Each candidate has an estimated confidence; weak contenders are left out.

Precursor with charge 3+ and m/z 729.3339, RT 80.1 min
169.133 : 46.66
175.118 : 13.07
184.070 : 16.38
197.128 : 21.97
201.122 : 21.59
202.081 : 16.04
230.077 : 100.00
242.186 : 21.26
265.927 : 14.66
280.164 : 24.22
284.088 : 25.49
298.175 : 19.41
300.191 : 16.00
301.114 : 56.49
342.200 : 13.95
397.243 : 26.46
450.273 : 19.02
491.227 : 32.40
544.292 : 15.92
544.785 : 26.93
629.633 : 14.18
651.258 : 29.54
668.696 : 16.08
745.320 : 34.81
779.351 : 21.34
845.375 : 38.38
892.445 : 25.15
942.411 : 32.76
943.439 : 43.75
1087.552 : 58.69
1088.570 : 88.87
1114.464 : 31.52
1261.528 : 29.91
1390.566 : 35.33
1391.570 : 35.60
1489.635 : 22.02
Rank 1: NDAPVTVVEFGDYKC(cam)PSC(cam)K - 99%
Molecular formula: C94H144N24O32S2
Monoisotopic mass: 2184.9820 Da
Precursor mass error: -1.0 ppm
Matched intensity: 69%
Taxon: Bacillus atrophaeus
Precursor neutral mass: 2184.980 Da
Peak assignments:
- 230.08: b2
- 301.11: b3
- 169.13: internal PV-CO
- 943.44: y16 2+
- 845.38: y14 2+
- 1391.57: y11 13C
- 1390.57: y11
- 745.32: y12 2+
- 942.41: y7
- 491.23: y4
- 1114.46: y9
- 1261.53: y10
- 651.26: y5
- 397.24: internal PVTV
- 284.09: b3-NH3
- 280.16: internal PVT-H2O
- 1489.64: y12
- 197.13: internal PV
- 201.12: internal VT
- 779.35: y6
- 298.18: internal PVT
- 202.08: a2
- 300.19: internal VTV

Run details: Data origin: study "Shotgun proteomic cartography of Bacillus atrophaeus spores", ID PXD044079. Derived from Bacillus atrophaeus ATCC 9372. Conditions of this sample: strain: ATCC 9372; material: spores; extract: SDS-PAGE single band, trypsin digest. Proteins were cut into peptides with trypsin. For these measurements the instrument was Q Exactive HF.